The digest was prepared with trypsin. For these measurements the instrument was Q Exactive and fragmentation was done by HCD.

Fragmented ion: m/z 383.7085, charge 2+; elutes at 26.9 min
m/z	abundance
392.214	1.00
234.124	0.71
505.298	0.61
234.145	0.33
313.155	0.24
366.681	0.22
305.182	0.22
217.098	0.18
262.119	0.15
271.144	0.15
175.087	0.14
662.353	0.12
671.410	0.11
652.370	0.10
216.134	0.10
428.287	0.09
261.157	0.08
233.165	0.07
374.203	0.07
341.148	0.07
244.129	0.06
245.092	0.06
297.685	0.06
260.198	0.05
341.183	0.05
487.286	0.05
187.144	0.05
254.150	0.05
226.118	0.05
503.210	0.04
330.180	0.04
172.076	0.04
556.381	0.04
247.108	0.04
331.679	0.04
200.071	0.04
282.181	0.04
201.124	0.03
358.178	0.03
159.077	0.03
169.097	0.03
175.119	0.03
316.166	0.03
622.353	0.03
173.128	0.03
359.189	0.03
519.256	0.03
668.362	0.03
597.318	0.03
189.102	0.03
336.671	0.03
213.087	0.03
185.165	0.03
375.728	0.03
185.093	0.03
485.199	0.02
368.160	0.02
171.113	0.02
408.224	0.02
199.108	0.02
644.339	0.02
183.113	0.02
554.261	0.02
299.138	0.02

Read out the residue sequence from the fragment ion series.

The neutral mass is 765.402 Da for the 2+ precursor at m/z 383.7085.

y fragments, read from the C-terminus, starting with one water and one proton (19.018):
y2 234.145: +215.127 = a gap, perhaps K + S
y3 305.182: +71.037 = A
y4 392.214: +87.032 = S
y5 505.298: +113.084 = L/I
y6 652.370: +147.072 = F
Final y -> MH+: 114.04 = N

From these steps alone: NFLSA[215.127 Da]. I and L are not distinguished.

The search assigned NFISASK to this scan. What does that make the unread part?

215.127 = SK (calculated 215.127)
The peptide's calculated mass is 765.402 Da.

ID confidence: firm
What each peak is:
159.077,internal SA
173.128,internal IS-CO
183.113,internal IS-H2O
201.124,internal IS
216.134,y2-H2O
234.124,a2
234.145,y2
245.092,b2-NH3
262.119,b2
305.182,y3
358.178,b3-NH3
374.203,y4-H2O
392.214,y4
487.286,y5-H2O
505.298,y5
652.370,y6